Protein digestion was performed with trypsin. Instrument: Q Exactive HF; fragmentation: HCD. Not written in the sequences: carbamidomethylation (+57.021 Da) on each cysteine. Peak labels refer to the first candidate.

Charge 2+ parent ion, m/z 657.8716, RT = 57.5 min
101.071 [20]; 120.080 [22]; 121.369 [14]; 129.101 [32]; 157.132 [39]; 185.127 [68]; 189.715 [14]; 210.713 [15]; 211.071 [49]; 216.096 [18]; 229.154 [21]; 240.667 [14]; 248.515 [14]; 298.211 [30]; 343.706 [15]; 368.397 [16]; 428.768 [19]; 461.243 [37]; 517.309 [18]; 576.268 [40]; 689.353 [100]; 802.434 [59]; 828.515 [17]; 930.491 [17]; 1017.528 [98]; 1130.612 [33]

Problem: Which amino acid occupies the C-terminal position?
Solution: R, that is, arginine.

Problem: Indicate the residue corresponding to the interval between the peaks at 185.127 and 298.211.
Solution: Measured gap 113.084 versus residue mass 113.084: a match to leucine or isoleucine (L/I).

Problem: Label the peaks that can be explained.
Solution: imm(Q) (101.071), a2 (157.132), b2 (185.127), internal SQ (216.096), b3 (298.211), y4 (461.243), y5 (576.268), y6 (689.353), y7 (802.434), y8 (930.491), y9 (1017.528), y10 (1130.612)

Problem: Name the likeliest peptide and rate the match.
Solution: ALLSQILDQSAR (99%)

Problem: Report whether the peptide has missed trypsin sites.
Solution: No missed cleavages.

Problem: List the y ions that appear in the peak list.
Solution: y4, y5, y6, y7, y8, y9 and y10.